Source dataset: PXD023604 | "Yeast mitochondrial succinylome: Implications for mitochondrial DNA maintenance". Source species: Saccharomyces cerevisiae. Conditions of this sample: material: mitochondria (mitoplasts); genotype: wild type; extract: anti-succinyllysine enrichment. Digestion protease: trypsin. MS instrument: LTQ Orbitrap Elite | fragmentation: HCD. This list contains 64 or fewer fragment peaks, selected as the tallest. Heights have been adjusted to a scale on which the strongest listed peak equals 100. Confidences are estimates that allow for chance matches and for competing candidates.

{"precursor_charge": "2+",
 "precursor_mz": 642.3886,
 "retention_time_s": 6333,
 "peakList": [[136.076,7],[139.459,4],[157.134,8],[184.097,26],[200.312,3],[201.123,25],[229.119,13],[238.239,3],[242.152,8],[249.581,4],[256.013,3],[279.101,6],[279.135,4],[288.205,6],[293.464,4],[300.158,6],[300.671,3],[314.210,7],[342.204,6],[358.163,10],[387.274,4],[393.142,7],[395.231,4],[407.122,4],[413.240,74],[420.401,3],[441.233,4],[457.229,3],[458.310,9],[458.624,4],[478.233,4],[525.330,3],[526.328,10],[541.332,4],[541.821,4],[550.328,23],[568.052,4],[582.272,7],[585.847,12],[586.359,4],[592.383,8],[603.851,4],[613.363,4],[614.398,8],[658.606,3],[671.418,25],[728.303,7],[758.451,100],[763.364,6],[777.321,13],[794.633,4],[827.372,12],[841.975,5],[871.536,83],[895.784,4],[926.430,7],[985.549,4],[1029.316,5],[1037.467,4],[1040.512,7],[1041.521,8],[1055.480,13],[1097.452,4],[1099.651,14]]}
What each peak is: 288.21 (y2); 387.27 (y3); 458.31 (y4); 614.40 (y6); 671.42 (y7); 758.45 (y8); 871.54 (y9); 1099.65 (y10); 550.33 (y10++); 585.85 (y11++); 413.24 (b3); 526.33 (b4); 613.36 (b5); 541.33 (y10-H2O++); 541.82 (y10-NH3++); 395.23 (b3-H2O); 157.13 (a2); 201.12 (internal LS); 300.16 (internal AK[+100.0160]); 314.21 (internal K[+100.0160]L-CO); 342.20 (internal K[+100.0160]L)
Putative peptide: LAK[+100.0160]LSGGVAVIR
Posterior probability: 99%
PTMs: succinylation on K3 | Elemental formula: C57H102N16O17 | Theoretical neutral mass: 1282.7609 Da | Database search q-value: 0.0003 | Neutral mass: 1282.763 Da